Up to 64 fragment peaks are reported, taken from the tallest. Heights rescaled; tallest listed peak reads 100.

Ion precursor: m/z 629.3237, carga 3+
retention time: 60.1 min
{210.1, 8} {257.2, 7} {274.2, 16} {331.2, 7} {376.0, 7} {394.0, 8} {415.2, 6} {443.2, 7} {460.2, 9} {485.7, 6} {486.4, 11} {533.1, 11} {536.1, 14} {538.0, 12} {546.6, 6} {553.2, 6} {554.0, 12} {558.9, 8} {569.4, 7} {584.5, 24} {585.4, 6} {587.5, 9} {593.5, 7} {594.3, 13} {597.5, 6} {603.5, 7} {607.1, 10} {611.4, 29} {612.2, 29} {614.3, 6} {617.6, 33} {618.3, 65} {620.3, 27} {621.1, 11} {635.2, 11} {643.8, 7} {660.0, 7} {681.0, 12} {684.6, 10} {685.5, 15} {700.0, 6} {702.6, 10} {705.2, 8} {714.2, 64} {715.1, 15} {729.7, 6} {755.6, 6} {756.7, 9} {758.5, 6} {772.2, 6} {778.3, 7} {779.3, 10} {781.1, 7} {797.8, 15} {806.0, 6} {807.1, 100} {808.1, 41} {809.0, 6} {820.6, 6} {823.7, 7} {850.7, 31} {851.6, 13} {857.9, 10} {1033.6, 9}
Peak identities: [(820.6, "y7"), (536.1, "y9++ +HL"), (584.5, "y10++ +P"), (635.2, "y11++ +T"), (685.5, "y12++ +T"), (714.2, "y13++ +G"), (778.3, "y14++ +E"), (807.1, "y15++ +G"), (850.7, "y16++ +S"), (274.2, "b2 +WS"), (331.2, "b3 +G"), (460.2, "b4 +E"), (618.3, "b6 +GT")]
Peptide candidates:
1. WSGEGTTPHLQSIFLGR (0.99)
Monoisotopic mass: 1884.9482 Da
Mass error: +0.5 ppm
Bonds covered: 9 of 16
Taxon: Rattus norvegicus
Neutral mass: 1884.949 Da

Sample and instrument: The sample derives from Rattus norvegicus. Experimental condition: material: neonatal rat cardiomyocytes, membrane protein fraction. Protease for the digest: trypsin. Spectra from Orbitrap Fusion Lumos. Fragments were measured at unit resolution, so match them within 0.5 m/z.